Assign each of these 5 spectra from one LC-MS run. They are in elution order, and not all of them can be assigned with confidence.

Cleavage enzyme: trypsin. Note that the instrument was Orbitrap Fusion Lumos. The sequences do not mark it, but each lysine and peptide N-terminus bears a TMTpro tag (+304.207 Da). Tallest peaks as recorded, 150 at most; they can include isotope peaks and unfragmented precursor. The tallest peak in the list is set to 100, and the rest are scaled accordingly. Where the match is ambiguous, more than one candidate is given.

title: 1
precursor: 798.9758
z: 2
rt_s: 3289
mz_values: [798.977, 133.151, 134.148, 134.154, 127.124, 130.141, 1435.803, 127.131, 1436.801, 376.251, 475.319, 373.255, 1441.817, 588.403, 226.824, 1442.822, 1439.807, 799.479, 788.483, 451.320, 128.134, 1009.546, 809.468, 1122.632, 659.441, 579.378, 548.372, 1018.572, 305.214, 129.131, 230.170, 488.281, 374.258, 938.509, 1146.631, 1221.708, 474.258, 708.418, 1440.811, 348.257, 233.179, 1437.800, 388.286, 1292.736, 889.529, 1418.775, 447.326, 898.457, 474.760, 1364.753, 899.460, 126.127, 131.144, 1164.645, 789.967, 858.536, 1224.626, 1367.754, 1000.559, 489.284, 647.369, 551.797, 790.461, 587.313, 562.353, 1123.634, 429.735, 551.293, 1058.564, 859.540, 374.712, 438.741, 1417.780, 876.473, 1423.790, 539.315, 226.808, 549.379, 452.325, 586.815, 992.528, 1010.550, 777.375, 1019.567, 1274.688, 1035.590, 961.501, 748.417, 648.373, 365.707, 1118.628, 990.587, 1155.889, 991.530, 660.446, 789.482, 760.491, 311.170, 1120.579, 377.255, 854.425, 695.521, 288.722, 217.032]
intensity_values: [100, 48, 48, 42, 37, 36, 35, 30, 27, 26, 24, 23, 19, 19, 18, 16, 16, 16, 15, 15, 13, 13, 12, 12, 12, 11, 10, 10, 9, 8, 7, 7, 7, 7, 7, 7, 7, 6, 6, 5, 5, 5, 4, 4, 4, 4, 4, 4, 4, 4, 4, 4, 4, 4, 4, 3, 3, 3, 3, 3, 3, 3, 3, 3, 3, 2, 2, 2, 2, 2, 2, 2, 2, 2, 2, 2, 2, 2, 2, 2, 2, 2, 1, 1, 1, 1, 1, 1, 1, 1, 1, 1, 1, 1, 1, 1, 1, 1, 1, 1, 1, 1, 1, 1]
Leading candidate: AVLAETEQK
Estimated confidence: secure, 99%
Monoisotopic mass: 1595.9380 Da
Bonds covered: 8 of 8
Fragment annotation:
- parent++, 798.977
- reporter ion, 133.151
- reporter ion, 134.148
- reporter ion, 134.154
- reporter ion, 127.124
- reporter ion, 130.141
- reporter ion, 127.131
- b_1, 376.251
- b_2, 475.319
- b_3, 588.403
- parent++ isotope, 799.479
- b_5, 788.483
- y_1, 451.320
- reporter ion, 128.134
- y_6, 1009.546
- y_4, 809.468
- y_7, 1122.632
- b_4, 659.441
- y_2, 579.378
- b_7, 1018.572
- intact tag, 305.214
- reporter ion, 129.131
- y_5, 938.509
- b_8, 1146.631
- y_8, 1221.708
- y_3, 708.418
- a_1, 348.257
- b_6, 889.529
- a_2, 447.326
- reporter ion, 126.127
- reporter ion, 131.144
- parent-H2O++, 789.967
- b_7-H2O, 1000.559
- y_2-NH3, 562.353
- y_7 isotope, 1123.634
- y_1 isotope, 452.325
- y_6-NH3, 992.528
- y_6 isotope, 1010.550
- b_7 isotope, 1019.567
- y_6-H2O, 991.530
- b_4 isotope, 660.446
- b_5 isotope, 789.482
- a_5, 760.491
- b_1 isotope, 377.255

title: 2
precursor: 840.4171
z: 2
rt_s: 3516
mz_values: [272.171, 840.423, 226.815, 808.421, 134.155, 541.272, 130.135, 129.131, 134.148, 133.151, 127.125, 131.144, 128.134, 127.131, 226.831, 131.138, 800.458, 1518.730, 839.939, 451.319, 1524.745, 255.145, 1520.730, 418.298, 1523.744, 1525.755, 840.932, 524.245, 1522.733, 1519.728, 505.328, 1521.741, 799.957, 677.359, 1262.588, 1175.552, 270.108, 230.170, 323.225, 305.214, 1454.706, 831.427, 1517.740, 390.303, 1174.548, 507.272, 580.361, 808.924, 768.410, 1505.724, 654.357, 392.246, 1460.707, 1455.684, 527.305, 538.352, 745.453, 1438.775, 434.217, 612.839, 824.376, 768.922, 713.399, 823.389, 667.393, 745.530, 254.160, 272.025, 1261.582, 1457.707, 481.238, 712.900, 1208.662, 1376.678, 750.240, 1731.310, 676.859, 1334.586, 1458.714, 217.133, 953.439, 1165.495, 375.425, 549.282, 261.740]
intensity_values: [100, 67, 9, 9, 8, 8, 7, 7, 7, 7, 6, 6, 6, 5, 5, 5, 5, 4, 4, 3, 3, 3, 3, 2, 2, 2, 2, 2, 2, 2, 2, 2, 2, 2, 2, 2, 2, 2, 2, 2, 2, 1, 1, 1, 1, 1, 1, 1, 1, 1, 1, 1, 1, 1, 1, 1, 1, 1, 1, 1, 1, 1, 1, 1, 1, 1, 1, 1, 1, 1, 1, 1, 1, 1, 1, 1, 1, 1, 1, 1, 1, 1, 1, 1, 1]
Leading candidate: SDWM[+15.9949]EMEK
Estimated confidence: uncertain, 55%
Not ruled out: SDWMEM[+15.9949]EK (outside chance, 35%)
The doubt is over which residue is modified.
Fragment annotation (best match):
- parent-CH4SO++, 808.421
- reporter ion, 134.155
- reporter ion, 130.135
- reporter ion, 129.131
- reporter ion, 134.148
- reporter ion, 133.151
- reporter ion, 127.125
- reporter ion, 131.144
- reporter ion, 128.134
- reporter ion, 127.131
- reporter ion, 131.138
- y_1, 451.319
- intact tag, 305.214
- parent-H2O++, 831.427
- b_2, 507.272
- y_2, 580.361
- parent-CH4SO++ isotope, 808.924
- b_1, 392.246

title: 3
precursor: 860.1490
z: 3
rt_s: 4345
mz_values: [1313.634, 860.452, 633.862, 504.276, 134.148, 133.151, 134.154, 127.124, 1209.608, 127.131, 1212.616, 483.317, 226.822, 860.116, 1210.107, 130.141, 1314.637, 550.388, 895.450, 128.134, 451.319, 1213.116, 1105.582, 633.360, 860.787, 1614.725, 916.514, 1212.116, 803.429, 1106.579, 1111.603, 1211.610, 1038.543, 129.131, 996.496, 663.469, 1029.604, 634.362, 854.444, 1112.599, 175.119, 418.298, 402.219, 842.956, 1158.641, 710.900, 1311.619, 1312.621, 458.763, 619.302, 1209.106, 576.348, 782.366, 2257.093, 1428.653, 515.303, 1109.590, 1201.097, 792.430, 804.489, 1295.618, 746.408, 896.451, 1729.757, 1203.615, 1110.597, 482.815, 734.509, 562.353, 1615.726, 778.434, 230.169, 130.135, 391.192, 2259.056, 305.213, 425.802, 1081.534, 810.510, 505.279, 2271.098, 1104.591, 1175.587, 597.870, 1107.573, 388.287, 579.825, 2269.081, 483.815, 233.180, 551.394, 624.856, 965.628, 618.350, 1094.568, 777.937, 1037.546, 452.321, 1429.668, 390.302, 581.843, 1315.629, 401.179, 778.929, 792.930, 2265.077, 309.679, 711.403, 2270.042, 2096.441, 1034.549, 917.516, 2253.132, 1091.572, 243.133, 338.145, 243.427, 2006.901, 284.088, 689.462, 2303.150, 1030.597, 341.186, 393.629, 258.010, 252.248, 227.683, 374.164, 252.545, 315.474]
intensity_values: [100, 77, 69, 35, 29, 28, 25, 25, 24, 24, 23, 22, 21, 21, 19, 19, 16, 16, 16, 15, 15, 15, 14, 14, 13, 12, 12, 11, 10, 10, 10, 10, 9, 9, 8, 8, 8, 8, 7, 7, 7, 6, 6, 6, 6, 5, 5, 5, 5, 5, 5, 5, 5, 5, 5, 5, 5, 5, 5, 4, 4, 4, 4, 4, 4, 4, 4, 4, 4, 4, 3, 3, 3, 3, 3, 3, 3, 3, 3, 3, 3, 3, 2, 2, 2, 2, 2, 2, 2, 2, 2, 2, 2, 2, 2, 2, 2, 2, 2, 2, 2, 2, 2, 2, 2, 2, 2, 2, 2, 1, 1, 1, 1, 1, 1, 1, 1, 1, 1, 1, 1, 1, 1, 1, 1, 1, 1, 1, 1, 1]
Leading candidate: QNAQGIIELQGDSDAAIVK
Estimated confidence: probable, 90%
Monoisotopic mass: 2577.4259 Da
Bonds covered: 10 of 18
Fragment annotation:
- reporter ion, 134.148
- reporter ion, 133.151
- reporter ion, 134.154
- reporter ion, 127.124
- reporter ion, 127.131
- reporter ion, 130.141
- y_2, 550.388
- reporter ion, 128.134
- y_1, 451.319
- b_6, 916.514
- b_5, 803.429
- reporter ion, 129.131
- y_3, 663.469
- b_7, 1029.604
- b_8, 1158.641
- y_11++, 710.900
- b_4, 746.408
- y_4, 734.509
- reporter ion, 130.135
- intact tag, 305.213
- y_2 isotope, 551.394
- b_3, 618.350
- y_1 isotope, 452.321
- y_11++ isotope, 711.403
- b_6 isotope, 917.516
Apparently also in the isolation window: LKDGEDPGYTLYDLSER (3+, m/z 860.45): y_1 175.119, y_3 391.192, y_4 504.276, y_5 619.302, y_6 782.366, y_7 895.450, b_3 965.628, y_8 996.496, y_11 1313.634, y_12 1428.653, y_14 1614.725, y_15 1729.757

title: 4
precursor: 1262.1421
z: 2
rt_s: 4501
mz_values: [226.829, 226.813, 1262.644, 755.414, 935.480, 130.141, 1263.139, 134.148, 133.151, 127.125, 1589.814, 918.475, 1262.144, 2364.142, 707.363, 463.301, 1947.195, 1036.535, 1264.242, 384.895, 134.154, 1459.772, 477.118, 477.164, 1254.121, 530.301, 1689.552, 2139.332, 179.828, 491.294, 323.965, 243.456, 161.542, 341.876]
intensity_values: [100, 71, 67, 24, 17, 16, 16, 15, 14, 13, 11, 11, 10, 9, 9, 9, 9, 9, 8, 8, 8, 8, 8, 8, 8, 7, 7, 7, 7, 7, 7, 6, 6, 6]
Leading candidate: WSELDEQTQALYPQQNLR
Estimated confidence: probable, 90%
Monoisotopic mass: 2522.2726 Da
Bonds covered: 7 of 17
Fragment annotation:
- y_6, 755.414
- b_5, 935.480
- reporter ion, 130.141
- reporter ion, 134.148
- reporter ion, 133.151
- reporter ion, 127.125
- y_7, 918.475
- parent++, 1262.144
- b_3, 707.363
- a_1, 463.301
- reporter ion, 134.154
- y_12, 1459.772
- y_4, 530.301
- b_1, 491.294

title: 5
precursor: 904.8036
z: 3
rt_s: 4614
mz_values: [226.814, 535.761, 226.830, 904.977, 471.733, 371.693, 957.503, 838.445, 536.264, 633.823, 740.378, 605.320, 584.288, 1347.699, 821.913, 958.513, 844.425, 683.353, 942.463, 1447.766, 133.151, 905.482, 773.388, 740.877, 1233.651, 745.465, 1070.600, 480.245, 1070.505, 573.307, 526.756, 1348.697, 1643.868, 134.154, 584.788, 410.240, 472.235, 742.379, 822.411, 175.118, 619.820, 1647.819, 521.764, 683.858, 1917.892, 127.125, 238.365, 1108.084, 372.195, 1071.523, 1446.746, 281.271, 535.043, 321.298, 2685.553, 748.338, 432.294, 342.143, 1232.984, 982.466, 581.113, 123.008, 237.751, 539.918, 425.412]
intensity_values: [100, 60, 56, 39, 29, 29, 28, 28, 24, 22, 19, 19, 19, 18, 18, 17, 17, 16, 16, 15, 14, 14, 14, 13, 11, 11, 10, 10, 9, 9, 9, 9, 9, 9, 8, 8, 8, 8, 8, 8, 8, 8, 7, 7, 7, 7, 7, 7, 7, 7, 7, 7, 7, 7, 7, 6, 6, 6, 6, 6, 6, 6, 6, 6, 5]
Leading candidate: NADHAEQPVVNYLLAAEAAQQR
Estimated confidence: secure, 99%
Monoisotopic mass: 2711.3952 Da
Bonds covered: 14 of 21
Fragment annotation:
- b_7++, 535.761
- b_6++, 471.733
- b_4++, 371.693
- y_9, 957.503
- b_7++ isotope, 536.264
- b_9++, 633.823
- b_11++, 740.378
- b_3, 605.320
- b_8++, 584.288
- y_12, 1347.699
- b_12++, 821.913
- y_9 isotope, 958.513
- y_8, 844.425
- b_10++, 683.353
- b_6, 942.463
- reporter ion, 133.151
- y_7, 773.388
- b_11++ isotope, 740.877
- y_11, 1233.651
- y_10, 1070.600
- y_5, 573.307
- b_7-H2O++, 526.756
- y_12 isotope, 1348.697
- reporter ion, 134.154
- b_8++ isotope, 584.788
- int PVVN, 410.240
- b_6++ isotope, 472.235
- b_4, 742.379
- b_12++ isotope, 822.411
- y_1, 175.118
- b_10++ isotope, 683.858
- reporter ion, 127.125
- b_4++ isotope, 372.195